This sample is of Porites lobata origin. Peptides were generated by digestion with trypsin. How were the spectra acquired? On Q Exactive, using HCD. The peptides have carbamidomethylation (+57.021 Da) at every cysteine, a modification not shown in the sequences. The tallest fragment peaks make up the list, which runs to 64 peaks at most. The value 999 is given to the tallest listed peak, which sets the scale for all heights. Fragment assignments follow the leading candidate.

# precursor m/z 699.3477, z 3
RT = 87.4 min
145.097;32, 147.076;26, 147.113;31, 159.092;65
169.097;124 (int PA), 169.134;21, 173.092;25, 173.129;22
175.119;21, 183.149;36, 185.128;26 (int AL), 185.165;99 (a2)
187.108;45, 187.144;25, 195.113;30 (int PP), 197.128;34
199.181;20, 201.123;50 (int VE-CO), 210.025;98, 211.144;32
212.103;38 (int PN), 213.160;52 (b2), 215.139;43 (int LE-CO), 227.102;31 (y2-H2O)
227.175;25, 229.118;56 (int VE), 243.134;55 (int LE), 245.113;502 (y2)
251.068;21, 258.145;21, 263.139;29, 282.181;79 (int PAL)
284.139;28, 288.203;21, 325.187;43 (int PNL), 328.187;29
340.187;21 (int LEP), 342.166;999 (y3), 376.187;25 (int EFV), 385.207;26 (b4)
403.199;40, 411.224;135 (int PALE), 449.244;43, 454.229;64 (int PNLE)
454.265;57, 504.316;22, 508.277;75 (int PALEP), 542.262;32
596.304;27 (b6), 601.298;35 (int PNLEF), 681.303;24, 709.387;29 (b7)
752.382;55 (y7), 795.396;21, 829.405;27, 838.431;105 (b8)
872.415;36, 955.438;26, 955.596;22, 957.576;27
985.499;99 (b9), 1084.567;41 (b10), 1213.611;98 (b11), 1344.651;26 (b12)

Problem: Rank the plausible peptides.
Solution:
#1 LVGDPNLEFVEMPALEPPE, confident

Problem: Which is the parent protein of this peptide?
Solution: GTP-binding nuclear protein (PLOB_00011295, A0ABN8NFA2), residues 177 to 195.

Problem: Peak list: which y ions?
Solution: y2, y3 and y7.

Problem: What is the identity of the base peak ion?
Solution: The peak at m/z 342.166 is y3: the last 3 residues (PPE), charge 1+.

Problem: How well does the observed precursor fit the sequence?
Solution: Calculation gives m/z 699.3467, hence an error of +1.4 ppm.